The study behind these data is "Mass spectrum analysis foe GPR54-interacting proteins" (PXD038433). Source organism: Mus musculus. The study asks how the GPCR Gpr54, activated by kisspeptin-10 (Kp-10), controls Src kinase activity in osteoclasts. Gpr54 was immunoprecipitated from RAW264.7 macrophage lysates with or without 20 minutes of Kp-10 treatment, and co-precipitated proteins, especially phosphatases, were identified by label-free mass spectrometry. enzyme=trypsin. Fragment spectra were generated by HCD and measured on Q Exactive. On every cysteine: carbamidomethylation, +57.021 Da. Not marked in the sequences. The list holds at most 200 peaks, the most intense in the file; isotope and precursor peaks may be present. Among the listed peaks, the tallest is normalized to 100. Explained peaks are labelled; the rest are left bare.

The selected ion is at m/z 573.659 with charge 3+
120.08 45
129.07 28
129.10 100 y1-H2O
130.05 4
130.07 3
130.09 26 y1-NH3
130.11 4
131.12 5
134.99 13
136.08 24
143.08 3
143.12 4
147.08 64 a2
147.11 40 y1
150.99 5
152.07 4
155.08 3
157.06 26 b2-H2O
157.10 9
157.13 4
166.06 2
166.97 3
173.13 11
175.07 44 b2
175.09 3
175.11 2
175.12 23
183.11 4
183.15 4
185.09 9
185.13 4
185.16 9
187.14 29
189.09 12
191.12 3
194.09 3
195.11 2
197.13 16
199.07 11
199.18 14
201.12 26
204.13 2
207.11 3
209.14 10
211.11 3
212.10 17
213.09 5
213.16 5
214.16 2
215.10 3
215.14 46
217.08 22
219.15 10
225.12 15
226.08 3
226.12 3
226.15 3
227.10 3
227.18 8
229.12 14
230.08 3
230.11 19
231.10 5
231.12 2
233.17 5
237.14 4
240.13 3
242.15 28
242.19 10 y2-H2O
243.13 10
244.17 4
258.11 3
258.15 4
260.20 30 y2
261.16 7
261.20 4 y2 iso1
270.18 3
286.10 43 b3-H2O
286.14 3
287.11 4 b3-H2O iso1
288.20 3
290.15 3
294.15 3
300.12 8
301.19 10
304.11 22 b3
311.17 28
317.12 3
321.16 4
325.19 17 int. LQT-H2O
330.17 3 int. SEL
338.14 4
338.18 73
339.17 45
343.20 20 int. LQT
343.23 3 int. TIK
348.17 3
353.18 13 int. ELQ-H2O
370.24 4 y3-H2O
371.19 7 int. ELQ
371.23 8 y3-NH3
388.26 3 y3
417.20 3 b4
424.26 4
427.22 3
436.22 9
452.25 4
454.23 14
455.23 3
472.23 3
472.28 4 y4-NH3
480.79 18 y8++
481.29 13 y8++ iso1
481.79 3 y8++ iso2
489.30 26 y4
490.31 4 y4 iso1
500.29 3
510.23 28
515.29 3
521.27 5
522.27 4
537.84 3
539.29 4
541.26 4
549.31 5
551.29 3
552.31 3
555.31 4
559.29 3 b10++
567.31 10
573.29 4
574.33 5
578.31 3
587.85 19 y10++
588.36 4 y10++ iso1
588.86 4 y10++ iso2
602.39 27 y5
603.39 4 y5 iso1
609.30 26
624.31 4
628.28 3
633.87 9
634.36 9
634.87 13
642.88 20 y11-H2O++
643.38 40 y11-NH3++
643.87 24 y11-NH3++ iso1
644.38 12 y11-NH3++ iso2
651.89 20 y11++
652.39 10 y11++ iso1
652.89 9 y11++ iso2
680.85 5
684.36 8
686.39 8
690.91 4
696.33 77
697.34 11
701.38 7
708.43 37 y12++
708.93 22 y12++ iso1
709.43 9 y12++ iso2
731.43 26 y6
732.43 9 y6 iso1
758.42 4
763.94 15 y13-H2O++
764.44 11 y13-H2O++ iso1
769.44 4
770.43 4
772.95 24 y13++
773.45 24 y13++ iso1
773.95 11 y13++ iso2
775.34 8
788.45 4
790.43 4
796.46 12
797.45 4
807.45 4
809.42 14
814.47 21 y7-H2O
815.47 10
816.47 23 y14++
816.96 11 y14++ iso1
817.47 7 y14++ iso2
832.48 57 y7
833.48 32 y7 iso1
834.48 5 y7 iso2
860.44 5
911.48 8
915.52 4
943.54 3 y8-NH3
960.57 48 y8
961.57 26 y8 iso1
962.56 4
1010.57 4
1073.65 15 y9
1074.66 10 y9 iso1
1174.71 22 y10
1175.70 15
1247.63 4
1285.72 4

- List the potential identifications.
  SSELQTIKTELTQIK
Confidence: 99%

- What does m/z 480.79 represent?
  What appears at m/z 480.79 is y8++, namely the last 8 residues (KTELTQIK), charge 2+.